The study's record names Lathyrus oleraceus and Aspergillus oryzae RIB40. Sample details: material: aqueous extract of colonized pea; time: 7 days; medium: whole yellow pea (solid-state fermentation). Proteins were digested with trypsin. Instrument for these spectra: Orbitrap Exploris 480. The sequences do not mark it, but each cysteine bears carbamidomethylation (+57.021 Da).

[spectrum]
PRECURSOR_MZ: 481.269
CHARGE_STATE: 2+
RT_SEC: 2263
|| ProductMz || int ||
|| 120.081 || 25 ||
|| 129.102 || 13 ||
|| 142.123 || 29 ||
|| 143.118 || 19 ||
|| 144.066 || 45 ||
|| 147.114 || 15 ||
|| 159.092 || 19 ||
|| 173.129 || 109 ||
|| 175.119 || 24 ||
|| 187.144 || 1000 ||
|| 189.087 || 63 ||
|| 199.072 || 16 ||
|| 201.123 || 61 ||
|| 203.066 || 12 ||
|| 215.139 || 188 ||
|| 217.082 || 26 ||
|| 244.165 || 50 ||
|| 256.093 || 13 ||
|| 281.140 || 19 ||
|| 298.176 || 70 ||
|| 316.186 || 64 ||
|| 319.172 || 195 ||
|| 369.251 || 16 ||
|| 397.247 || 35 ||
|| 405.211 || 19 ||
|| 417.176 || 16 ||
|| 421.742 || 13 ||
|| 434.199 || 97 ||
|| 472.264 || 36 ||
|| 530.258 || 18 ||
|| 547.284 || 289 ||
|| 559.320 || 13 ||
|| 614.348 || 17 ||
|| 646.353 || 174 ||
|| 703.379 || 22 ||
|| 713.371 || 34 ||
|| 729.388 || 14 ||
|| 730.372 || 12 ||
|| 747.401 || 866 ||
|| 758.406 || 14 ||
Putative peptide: TITVLDGSR
Reliability: 99%
Elemental formula: C40H72N12O15
Share of listed intensity explained: 87%
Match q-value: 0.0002
Protein: DNA, SC005 (AO090005000254, Q2USX2)
Neutral mass: 960.523 Da
Residues the ladder does not order: T1-I2, G7-S8
Peak assignments: [(173.129, "int TV-CO"), (175.119, "y1"), (187.144, "a2"), (201.123, "int TV"), (215.139, "b2"), (298.176, "b3-H2O"), (316.186, "b3"), (319.172, "y3"), (397.247, "b4-H2O"), (417.176, "y4-NH3"), (421.742, "y8-H2O^2"), (434.199, "y4"), (472.264, "precursor-H2O^2"), (530.258, "y5-NH3"), (547.284, "y5"), (646.353, "y6"), (729.388, "y7-H2O"), (730.372, "y7-NH3"), (747.401, "y7")]